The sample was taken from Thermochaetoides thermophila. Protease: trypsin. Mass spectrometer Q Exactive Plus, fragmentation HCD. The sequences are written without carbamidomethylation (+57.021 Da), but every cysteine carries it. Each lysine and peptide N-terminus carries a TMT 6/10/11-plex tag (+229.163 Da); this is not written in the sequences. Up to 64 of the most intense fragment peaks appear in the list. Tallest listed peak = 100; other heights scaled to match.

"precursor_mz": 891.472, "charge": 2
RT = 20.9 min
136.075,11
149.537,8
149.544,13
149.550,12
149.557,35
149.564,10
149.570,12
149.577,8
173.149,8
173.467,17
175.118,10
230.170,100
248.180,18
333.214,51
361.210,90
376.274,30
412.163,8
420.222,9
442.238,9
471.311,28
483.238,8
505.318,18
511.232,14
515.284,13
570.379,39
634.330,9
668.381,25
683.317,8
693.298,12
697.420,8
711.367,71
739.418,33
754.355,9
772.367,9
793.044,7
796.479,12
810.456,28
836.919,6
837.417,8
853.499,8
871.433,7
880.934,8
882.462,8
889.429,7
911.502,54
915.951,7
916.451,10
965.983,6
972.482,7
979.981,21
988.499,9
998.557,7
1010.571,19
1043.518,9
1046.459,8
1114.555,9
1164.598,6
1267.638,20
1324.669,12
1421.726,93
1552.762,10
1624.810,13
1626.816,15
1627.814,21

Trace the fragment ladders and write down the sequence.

A neutral mass of 1780.929 Da follows from the precursor at m/z 891.472 with charge 2+.

For the y series, read from the C-terminus and start from water plus a proton (19.018):
y1 376.274: +357.256 = K(+229.16)
y2 505.318: +129.044 = E
y3 668.381: +163.063 = Y
y4 739.418: +71.037 = A
y5 810.456: +71.038 = A
y6 911.502: +101.046 = T
y7 1010.571: +99.069 = V
y? 1324.669: +314.098 = an open gap
y? 1421.726: +97.057 = P
Gap from the last y ion to MH+: 360.21 = M with the terminal +229.16

b ions: N-terminus first, starting mass one proton (1.007):
b1 361.210: +360.203 = M with the terminal +229.16
b3 515.284: +154.074 = possibly G + P (order not shown)
b5 772.367: +257.083 = possibly C(+57.02) + P, or E + Q (order not shown)
b6 871.433: +99.066 = V
b7 972.482: +101.049 = T
b8 1043.518: +71.036 = A
b9 1114.555: +71.037 = A
MH+ less water exceeds the last b ion by 649.37, corresponding to an open gap

From b 515.284, y 1324.669 and the neutral mass: 57.01 = G

The steps fix MPG(257.083 Da)VTAAYEK, where a mass stands for residues that they leave open.

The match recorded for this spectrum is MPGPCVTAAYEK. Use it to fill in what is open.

257.083: PC[Carbamidomethyl], 257.083 by calculation
Total: 1780.926 Da calculated, 1780.929 Da from the precursor.

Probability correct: 99%
Annotation: 136.08 [imm. Y], 230.17 [whole tag], 333.21 [a1], 361.21 [b1], 376.27 [y1], 412.16 [internal-PGPC], 505.32 [y2], 511.23 [internal-PGPCV], 515.28 [b3], 634.33 [y9²⁺], 668.38 [y3], 711.37 [y11²⁺], 739.42 [y4], 754.36 [b5-H2O], 772.37 [b5], 810.46 [y5], 871.43 [b6], 882.46 [prec-H2O²⁺], 911.50 [y6], 972.48 [b7], 1010.57 [y7], 1043.52 [b8], 1114.56 [b9], 1324.67 [y10], 1421.73 [y11]